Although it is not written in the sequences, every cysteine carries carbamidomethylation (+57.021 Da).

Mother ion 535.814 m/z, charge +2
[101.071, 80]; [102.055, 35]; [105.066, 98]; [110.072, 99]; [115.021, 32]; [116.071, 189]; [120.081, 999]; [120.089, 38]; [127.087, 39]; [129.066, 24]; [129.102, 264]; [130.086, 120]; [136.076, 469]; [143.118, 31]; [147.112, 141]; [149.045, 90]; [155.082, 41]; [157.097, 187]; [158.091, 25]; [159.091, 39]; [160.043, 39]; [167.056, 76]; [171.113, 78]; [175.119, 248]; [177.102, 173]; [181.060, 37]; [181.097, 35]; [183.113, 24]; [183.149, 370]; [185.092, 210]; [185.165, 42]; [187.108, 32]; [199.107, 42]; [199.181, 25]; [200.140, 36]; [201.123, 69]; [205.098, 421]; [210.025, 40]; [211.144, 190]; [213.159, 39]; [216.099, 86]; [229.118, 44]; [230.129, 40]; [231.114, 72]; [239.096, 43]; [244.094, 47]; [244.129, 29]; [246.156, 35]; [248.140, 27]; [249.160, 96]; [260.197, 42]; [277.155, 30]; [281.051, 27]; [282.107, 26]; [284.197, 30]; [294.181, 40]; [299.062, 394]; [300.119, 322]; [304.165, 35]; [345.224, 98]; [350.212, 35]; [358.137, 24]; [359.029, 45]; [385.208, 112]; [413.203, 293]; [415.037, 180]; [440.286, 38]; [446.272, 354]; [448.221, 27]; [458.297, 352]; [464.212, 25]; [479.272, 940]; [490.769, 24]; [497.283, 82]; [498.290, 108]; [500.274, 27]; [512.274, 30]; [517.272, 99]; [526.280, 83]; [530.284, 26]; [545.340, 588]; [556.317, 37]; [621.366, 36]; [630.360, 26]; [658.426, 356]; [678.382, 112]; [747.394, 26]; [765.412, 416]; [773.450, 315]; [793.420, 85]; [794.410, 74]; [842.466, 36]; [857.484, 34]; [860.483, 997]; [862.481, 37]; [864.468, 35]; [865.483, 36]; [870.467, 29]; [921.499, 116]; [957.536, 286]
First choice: LPSDIVTAVR (prob. 0.99)
Modifications: none | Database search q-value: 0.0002 | Species: Felis catus | Observed mass: 1069.613 Da | Residues the ladder does not order: A8-V9
Peak identities:
y1: 175.119
y3: 345.224
y4: 446.272
y5: 545.340
y6: 658.426
y7: 773.450
y8: 860.483
y9: 957.536
y9^2: 479.272
b2: 211.144
b4: 413.203
y1-NH3: 158.091
y8-H2O: 842.466
a2: 183.149
a4: 385.208
int. PSD-H2O: 282.107
int. PSD: 300.119
int. PSDIV: 512.274

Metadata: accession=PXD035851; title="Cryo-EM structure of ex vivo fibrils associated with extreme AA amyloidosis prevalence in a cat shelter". The sample is from Felis catus. Sample conditions: strain: domestic short hair; material: kidney; health: AA amyloidosis with renal failure; setting: animal shelter. Protein digestion was performed with trypsin. Which instrument and fragmentation? Q Exactive and HCD.